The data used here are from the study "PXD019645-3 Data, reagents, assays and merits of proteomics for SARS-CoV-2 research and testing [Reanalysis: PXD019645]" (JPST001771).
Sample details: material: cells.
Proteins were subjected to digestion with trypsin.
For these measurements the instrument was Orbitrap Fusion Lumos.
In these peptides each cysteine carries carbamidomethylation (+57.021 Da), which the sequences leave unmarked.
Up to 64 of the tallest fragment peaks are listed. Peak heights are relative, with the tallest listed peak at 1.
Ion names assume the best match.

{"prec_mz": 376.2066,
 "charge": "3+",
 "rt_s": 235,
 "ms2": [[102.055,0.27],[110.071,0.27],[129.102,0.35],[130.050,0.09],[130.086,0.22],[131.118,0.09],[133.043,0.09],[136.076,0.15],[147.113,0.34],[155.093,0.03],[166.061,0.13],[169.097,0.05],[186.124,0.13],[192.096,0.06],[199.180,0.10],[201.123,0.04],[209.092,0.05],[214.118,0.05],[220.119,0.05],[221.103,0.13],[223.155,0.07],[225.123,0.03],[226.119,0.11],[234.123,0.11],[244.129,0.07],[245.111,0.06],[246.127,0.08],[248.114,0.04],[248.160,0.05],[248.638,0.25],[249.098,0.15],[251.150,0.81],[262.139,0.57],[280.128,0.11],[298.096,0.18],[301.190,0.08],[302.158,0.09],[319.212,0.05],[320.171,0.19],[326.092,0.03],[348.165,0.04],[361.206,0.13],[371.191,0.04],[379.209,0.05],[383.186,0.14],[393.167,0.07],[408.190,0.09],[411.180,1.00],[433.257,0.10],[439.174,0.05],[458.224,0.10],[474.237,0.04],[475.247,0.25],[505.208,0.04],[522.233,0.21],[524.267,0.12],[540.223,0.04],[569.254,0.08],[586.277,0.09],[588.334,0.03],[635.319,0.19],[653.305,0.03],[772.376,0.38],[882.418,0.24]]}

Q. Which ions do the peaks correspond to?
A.
imm(H): 110.071
y1-H2O+: 129.102
y1-NH3+: 130.086
imm(C(cam)): 133.043
y1+: 147.113
a2+: 199.180
y2+: 248.160
int LQH: 379.209
y3+: 408.190
y4-NH3+: 505.208
y4+: 522.233
y5+: 635.319
y6+: 772.376
y7-H2O+: 882.418

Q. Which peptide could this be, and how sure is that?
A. LLQHLNCTK
Posterior probability: 99%
Other possibilities: nothing close

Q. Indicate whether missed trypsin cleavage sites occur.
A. There are none.

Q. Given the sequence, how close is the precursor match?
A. The deviation from the calculated m/z of 376.2061 is +1.3 ppm.